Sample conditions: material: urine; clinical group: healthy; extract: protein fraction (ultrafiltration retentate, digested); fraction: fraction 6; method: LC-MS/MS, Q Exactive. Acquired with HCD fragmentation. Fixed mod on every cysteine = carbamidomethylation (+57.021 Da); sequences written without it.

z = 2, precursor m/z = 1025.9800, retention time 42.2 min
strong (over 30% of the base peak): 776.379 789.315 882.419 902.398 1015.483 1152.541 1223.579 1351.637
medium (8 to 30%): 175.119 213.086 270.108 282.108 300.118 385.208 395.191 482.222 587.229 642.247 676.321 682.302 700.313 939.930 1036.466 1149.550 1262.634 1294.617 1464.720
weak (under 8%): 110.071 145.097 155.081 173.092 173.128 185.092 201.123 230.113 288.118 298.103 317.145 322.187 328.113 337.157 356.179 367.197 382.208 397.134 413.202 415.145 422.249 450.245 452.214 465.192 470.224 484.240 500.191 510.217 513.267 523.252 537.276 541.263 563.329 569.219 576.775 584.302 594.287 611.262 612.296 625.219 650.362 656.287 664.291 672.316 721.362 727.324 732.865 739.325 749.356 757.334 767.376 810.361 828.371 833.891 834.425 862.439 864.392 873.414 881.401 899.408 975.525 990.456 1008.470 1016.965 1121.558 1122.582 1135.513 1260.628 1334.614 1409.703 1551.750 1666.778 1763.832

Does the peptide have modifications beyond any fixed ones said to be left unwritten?
Modifications to report: none.

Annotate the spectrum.
882.42 (y15(2+)), 1351.64 (y11), 1152.54 (y8), 789.32 (y5), 902.40 (y6), 1015.48 (y7), 1223.58 (y9), 776.38 (y13(2+)), 300.12 (internal PDS), 213.09 (internal DP), 642.25 (y4), 1294.62 (y10), 676.32 (y11(2+)), 282.11 (internal PDS-18), 1464.72 (y12), 270.11 (b3-18), 175.12 (y1), 1149.55 (b12), 587.23 (b6), 682.30 (b7-18), 1036.47 (b11), 700.31 (b7), 939.93 (y16(2+)), 482.22 (y3), 1262.63 (b13), 155.08 (b2-18), 328.11 (internal DPD), 569.22 (b6-18), 873.41 (y15-18(2+)), 1551.75 (y13), 612.30 (y9(2+)), 1016.97 (parent-18(2+)), 288.12 (b3), 732.87 (y12(2+)), 322.19 (y2), 413.20 (internal PDSI), 828.37 (b9), 415.15 (internal DPDS), 899.41 (b10), 1763.83 (y15), 1008.47 (a11), 757.33 (b8), 541.26 (internal PDSIGA), 881.40 (b10-18), 1666.78 (y14), 810.36 (b9-18), 470.22 (internal PDSIG), 110.07 (imm H), 1334.61 (y11-17), 1121.56 (a12), 767.38 (y13-18(2+)), 185.09 (internal DP-28), 1409.70 (b14), 833.89 (y14(2+)), 990.46 (y17(2+)), 739.33 (b8-18), 173.09 (b2), 672.32 (a7), 173.13 (internal SI-28), 145.10 (a2), 1135.51 (y8-17), 625.22 (y4-17), 465.19 (y3-17), 201.12 (internal SI)

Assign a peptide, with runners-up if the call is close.
- ATDPDSIGAAHLIFCCFR	confident, 99%